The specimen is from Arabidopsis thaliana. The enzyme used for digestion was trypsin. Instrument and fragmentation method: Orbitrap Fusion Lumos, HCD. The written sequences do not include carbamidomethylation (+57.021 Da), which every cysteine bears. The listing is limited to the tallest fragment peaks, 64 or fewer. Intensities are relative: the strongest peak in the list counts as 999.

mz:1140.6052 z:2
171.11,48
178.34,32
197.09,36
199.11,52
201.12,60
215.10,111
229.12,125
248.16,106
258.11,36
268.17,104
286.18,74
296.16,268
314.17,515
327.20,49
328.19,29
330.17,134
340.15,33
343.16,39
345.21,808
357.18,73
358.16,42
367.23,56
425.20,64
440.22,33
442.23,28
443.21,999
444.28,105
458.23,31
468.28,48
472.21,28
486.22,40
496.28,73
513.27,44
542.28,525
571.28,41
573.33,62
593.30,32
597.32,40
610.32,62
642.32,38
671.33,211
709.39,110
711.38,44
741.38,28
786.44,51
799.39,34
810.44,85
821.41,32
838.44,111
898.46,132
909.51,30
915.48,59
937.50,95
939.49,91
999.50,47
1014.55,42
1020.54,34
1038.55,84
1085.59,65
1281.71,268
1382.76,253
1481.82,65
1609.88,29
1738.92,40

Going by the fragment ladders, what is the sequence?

A precursor at m/z 1140.6052 with charge 2+ means a neutral mass of 2279.196 Da.

Stepping through the y ions from the C-terminus, beginning from water plus a proton (19.018):
y2 248.16: +229.14 = possibly K + T (order not shown)
y3 345.21: +97.05 = P
y4 444.28: +99.07 = V
y5 573.33: +129.05 = E
y7 786.44: +213.11 = possibly G + R, or N + V (order not shown)
y8 915.48: +129.04 = E
y9 1014.55: +99.07 = V
y10 1085.59: +71.04 = A
y12 1281.71: +196.12 = possibly P + V (order not shown)
y13 1382.76: +101.05 = T
y14 1481.82: +99.06 = V
y15 1609.88: +128.06 = Q
y16 1738.92: +129.04 = E
From: last y ion; to: whole peptide (MH+); difference: 541.28 = unidentified residues

b ions read from the N-terminal end; the starting point is a proton (1.007):
b2 215.10: +214.09 = possibly D + V (order not shown)
b3 314.17: +99.07 = V
b4 443.21: +129.04 = E
b5 542.28: +99.07 = V
b6 671.33: +129.05 = E
b7 799.39: +128.06 = Q
b8 898.46: +99.07 = V
b9 999.50: +101.04 = T

Putting the steps together: {214.09}VEVEQVT{196.12}AVE{213.11}EVP{229.14}. This is not a full sequence.

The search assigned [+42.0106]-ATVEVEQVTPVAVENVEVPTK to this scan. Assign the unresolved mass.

The gap of 214.09 is [+42.0106]-AT, calculated 214.095.
The gap of 196.12 is PV, calculated 196.121.
The gap of 213.11 is NV, calculated 213.111.
The gap of 229.14 is TK, calculated 229.143.
The peptide's calculated mass is 2279.190 Da.

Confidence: secure, 99%
Fragment assignments:
171.11: int. VA
197.09: b2-H2O
199.11: int. TP
201.12: int. TV
215.10: b2
229.12: int. VE
248.16: y2
258.11: int. EQ
268.17: int. PVA
286.18: a3
296.16: b3-H2O
314.17: b3
327.20: y3-H2O
328.19: y3-NH3
330.17: int. TVE
340.15: int. EVE-H2O
343.16: int. VEN
345.21: y3
357.18: int. VEQ
358.16: int. EVE
367.23: int. PVAV
425.20: b4-H2O
442.23: int. VENV
443.21: b4
444.28: y4
458.23: int. EQVT
472.21: int. ENVE
486.22: int. EVEQ
496.28: int. PVAVE
542.28: b5
573.33: y5
610.32: int. PVAVEN
671.33: b6
786.44: y7
799.39: b7
898.46: b8
915.48: y8
999.50: b9
1014.55: y9
1085.59: y10
1281.71: y12
1382.76: y13
1481.82: y14
1609.88: y15
1738.92: y16